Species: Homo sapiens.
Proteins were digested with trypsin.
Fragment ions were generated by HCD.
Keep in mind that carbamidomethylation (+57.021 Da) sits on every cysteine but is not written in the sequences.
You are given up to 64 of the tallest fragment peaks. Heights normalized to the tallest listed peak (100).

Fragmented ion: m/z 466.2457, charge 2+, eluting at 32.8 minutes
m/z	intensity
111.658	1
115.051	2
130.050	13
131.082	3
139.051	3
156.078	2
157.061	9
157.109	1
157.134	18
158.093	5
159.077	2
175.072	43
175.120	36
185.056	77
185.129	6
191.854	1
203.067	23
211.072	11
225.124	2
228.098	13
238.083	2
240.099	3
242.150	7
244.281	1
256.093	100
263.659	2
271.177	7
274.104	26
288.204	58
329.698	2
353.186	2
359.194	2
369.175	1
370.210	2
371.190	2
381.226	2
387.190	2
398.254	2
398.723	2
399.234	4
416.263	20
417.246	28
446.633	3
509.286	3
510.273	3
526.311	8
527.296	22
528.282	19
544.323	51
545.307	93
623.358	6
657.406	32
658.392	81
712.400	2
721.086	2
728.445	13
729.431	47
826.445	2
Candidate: DSALQ(+0.98)QLR [moderate, 75%]; alternatively DSALQQ(+0.98)LR [very low, 20%]
Source protein: Centrosomal protein of 85 kDa (CEP85, Q6P2H3) | Species: Homo sapiens
Ion assignments, assuming the first:
- int(SA-28), 131.082
- y1-18, 157.109
- int(AL-28), 157.134
- y1-17, 158.093
- int(SA), 159.077
- a2, 175.072
- y1, 175.120
- b2-18, 185.056
- int(AL), 185.129
- b2, 203.067
- int(QL), 242.150
- b3-18, 256.093
- y2-17, 271.177
- b3, 274.104
- y2, 288.204
- y5(2+), 329.698
- a4, 359.194
- b4-18, 369.175
- b4, 387.190
- y3-18, 398.254
- y3-17, 399.234
- y3, 416.263
- y4-18, 527.296
- y4-17, 528.282
- y4, 545.307
- y5, 658.392
- y6-17, 712.400
- y6, 729.431